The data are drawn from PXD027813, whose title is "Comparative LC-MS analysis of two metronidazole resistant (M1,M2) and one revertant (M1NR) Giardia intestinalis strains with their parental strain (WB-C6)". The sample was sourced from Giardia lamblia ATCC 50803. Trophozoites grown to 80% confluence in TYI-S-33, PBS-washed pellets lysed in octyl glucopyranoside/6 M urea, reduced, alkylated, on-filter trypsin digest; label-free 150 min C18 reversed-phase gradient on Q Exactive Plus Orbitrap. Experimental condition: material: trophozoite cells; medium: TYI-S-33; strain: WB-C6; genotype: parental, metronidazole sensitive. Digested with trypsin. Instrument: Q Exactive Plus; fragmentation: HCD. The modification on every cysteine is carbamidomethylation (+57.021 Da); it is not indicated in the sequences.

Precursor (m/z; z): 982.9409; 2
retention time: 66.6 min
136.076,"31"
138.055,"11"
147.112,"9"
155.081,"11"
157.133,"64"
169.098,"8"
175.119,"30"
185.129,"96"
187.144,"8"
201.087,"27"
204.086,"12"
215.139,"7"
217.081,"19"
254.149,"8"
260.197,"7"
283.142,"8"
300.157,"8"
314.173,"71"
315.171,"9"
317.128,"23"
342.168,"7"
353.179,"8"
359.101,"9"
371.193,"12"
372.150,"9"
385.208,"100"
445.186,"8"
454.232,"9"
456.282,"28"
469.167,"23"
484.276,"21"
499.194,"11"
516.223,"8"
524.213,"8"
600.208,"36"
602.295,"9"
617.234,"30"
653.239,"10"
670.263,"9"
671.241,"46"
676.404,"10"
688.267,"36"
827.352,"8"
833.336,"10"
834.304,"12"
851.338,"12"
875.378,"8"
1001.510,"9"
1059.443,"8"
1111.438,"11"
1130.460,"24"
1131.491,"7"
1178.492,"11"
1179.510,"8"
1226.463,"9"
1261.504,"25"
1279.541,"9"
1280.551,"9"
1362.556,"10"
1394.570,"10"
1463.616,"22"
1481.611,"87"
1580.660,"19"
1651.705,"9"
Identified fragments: b4 = 385.208; b2 = 185.129; y14 = 1481.611; b3 = 314.173; a2 = 157.133; a5 = 456.282; EA internal = 201.087; y14-H2O = 1463.616; b5 = 484.276; DT internal = 217.081; y15 = 1580.660; y11 = 1178.492; y13 = 1394.570; y5 = 602.295; y12 iso1 = 1280.551; y12 = 1279.541; y16 = 1651.705; y10-H2O = 1059.443; EAV internal = 300.157; y8 = 875.378
Peptide: ALEAVSDTTDSDASHLMTT, probability 99%
Elemental formula: C79H129N21O35S
Precursor mass error: -0.4 ppm
Share of listed intensity explained: 51%
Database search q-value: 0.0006
Protein match: Ankyrin repeat protein 3 (GL50803_0061564, A0A644EY11)
Residues: 805-823
Organism: Giardia intestinalis
Neutral mass: 1963.867 Da
Termini: one end was not made by the enzyme